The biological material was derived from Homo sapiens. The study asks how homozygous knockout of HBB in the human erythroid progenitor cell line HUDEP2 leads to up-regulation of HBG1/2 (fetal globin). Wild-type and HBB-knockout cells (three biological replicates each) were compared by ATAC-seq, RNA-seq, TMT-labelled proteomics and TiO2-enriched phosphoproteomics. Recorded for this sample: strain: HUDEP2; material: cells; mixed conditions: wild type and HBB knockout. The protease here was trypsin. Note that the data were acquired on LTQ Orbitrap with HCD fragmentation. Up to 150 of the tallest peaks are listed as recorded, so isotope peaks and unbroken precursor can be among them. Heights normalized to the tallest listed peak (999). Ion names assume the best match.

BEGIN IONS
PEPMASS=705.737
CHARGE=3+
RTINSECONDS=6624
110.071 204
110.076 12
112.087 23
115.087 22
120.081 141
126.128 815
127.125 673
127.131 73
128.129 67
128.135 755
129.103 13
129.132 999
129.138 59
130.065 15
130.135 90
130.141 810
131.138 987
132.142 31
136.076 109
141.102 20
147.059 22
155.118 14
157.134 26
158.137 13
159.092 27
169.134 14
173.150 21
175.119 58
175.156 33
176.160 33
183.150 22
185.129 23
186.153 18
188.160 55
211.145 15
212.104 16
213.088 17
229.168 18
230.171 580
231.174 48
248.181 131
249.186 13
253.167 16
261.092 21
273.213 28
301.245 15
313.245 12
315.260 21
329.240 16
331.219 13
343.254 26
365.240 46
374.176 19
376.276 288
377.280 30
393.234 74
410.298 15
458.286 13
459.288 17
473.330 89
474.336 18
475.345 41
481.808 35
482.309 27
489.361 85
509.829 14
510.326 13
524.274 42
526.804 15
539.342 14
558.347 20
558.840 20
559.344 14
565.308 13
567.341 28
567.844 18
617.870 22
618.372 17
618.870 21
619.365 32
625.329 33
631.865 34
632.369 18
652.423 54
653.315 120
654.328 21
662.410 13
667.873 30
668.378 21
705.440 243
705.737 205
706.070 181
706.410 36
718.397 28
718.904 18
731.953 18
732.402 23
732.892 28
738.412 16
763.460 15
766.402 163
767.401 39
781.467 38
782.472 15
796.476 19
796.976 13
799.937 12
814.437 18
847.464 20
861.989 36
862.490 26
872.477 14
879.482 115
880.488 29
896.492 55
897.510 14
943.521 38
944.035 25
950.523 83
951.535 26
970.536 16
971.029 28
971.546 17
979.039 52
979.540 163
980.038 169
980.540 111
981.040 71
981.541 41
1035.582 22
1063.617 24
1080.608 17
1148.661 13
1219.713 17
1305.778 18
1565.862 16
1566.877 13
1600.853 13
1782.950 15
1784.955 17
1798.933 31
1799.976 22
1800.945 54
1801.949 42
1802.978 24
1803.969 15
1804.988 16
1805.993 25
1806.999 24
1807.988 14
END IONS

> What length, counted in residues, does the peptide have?
Residue count: 13.

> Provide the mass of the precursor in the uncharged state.
2114.189 Da, obtained as 3 × (m/z − 1.00728).

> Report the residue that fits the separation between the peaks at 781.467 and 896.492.
The gap amounts to 115.025; the matching residue is aspartate (D) at residue mass 115.027.

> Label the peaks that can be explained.
y1 +K(+229.16)	376.276
y2 +I	489.361
y3 +Y	652.423
y4 +E	781.467
y5 +D	896.492
y6++ +R	526.804
y10++	731.953
y11++ +E	796.476
y12++ +M	861.989
b1 +(+229.16)-Y	393.234
b2 +M	524.274
b3 +E	653.315
b4 +L	766.402
b5 +L	879.482
b6 +A	950.523
b7 +L	1063.617
b8 +R	1219.713
b9++ +D	667.873
b10++ +E	732.402
y4-H2O	763.460
y6-NH3	1035.582
y7-NH3	1148.661
a1	365.240
a3	625.329
a4	738.412
parent+++	705.737
internal-MEL	374.176
R-NH3 immonium	112.087
Y immonium	136.076
intact tag	230.171
reporter ion	126.128
reporter ion	127.125
reporter ion	127.131
reporter ion	128.129
reporter ion	128.135
reporter ion	129.132
reporter ion	129.138
reporter ion	130.135
reporter ion	130.141
reporter ion	131.138
reporter ion 13C	132.142
intact tag 13C	231.174
y1 13C	377.280
b9++ 13C	668.378
parent+++ 13C	706.070
parent+++ 13C2	706.410
b4 13C	767.401
y4 13C	782.472
y11++ 13C	796.976
y12++ 13C	862.490
b5 13C	880.488
b6 13C	951.535

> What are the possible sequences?
(+229.16)-YMELLALRDEYIK(+229.16)
Reliability: 99%
Runners-up: none

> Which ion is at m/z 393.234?
The ion b1 accounts for m/z 393.234: the first residue (Y), charge 1+.

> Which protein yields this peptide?
Myotubularin (MTM1, Q13496), residues 557 to 569.

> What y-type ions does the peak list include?
y1, y2, y3, y4, y5, y6, y10, y11 and y12.

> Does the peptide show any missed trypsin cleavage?
Cleavage was missed after R8, for a total of 1.